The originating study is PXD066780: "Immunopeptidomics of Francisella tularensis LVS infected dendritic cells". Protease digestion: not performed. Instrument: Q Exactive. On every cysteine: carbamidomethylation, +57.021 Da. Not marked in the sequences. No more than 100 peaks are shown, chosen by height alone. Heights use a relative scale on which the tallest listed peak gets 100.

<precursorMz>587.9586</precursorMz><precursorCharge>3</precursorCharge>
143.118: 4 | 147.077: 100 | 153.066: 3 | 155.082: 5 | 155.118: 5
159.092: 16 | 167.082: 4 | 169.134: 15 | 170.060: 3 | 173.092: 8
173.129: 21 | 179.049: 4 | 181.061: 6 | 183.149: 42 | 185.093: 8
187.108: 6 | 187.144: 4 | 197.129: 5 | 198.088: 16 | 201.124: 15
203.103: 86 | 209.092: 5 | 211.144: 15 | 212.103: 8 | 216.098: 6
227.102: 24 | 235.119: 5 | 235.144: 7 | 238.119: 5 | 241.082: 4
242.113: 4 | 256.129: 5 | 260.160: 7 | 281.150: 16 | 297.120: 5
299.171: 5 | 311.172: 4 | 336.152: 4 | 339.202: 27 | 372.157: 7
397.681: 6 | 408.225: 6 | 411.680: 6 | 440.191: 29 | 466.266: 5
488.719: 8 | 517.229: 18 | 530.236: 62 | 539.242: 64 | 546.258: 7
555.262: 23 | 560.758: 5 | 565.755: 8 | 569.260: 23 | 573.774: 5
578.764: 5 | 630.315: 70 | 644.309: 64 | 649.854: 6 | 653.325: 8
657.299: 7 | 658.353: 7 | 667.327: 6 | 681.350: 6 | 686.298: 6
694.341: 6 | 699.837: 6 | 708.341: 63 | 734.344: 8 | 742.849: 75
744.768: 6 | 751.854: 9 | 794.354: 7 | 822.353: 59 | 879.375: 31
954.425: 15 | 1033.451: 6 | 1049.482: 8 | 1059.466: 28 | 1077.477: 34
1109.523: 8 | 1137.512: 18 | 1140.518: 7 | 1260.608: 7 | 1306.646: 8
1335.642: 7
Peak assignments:
- 147.077: y1 +Q
- 260.160: y2 +L
- 822.353: b6
- 411.680: b6++
- 879.375: b7 +G
- 440.191: b7++
- 488.719: b8++ +P
- 1077.477: b9 +T
- 539.242: b9++
- 644.309: b11++ +PI
- 708.341: b12++ +Q
- 751.854: b13++ +S
- 1059.466: b9-H2O
- 530.236: b9-H2O++
- 578.764: b10-H2O++
- 742.849: b13-H2O++
- 794.354: a6
- 1049.482: a9
- 155.082: int GP
- 173.129: int SL-CO
- 183.149: int PI-CO
- 198.088: int QS-H2O
- 201.124: int SL
- 211.144: int PI
- 216.098: int QS
- 238.119: int GPT-H2O
- 256.129: int GPT
- 339.202: int PIQ
Proposed sequence: SDRYYHGPTPIQSLQ, probability 0.99
Elemental formula: C78H116N22O25
Calculated mass: 1760.8482 Da
Matched intensity: 58%
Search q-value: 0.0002
Taxon: Mus musculus
Neutral mass: 1760.854 Da